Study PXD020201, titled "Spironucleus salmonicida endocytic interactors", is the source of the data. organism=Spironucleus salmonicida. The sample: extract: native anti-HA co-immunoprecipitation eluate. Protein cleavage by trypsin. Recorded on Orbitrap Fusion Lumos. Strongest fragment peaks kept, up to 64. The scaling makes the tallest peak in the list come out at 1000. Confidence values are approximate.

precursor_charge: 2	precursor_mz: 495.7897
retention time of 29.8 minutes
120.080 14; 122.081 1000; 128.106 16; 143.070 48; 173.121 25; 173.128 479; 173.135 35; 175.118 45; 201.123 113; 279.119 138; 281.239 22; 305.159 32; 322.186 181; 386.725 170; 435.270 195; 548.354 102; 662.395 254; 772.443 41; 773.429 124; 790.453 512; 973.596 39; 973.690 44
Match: SIQNLIFR
Chance of being right: 0.99
Not ruled out: none
PTMs: none
Elemental formula: C45H75N13O12
Calculated mass: 989.5658 Da
Error: -1.0 ppm
Bond coverage: 6 of 7
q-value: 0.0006
Measured neutral mass: 989.565 Da
Residues the ladder does not order: S1-I2
Labelled peaks:
- 120.080: imm(F)
- 173.128: a2
- 175.118: y1
- 201.123: b2
- 305.159: y2-NH3
- 322.186: y2
- 435.270: y3
- 548.354: y4
- 662.395: y5
- 773.429: y6-NH3
- 790.453: y6